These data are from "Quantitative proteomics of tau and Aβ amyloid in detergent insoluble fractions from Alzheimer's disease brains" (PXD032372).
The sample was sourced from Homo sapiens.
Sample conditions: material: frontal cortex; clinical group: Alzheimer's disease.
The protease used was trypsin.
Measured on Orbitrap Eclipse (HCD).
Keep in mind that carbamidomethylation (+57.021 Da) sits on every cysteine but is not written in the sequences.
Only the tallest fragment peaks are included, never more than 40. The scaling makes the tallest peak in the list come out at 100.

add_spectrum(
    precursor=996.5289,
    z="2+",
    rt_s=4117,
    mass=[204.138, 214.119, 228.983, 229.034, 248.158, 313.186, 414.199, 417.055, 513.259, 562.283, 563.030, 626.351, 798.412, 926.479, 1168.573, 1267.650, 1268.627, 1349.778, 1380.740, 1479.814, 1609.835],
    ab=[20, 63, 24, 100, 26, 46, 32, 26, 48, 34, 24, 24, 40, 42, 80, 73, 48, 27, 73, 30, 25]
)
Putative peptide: VNVAEVLVNQGAHVDAQTK [99%]
Modified residues: none; Calculated monoisotopic mass: 1991.0436 Da; Precursor mass error: -0.2 ppm; Bond coverage: 10 of 18; Protein: Ankyrin-3 (ANK3, Q12955); Protein positions: 710-728; Species: Homo sapiens; Observed mass: 1991.043 Da; Order not shown by the fragments: V1-N2, A4-E5, N9-Q10, G11-A12, H13-V14, D15-Q17, T18-K19
Interpreted peaks:
m/z 214.119: b2
m/z 248.158: y2
m/z 313.186: b3
m/z 414.199: internal NVAE
m/z 513.259: b5
m/z 562.283: y5
m/z 798.412: y7
m/z 926.479: y9
m/z 1168.573: y11
m/z 1267.650: y12
m/z 1380.740: y13
m/z 1479.814: y14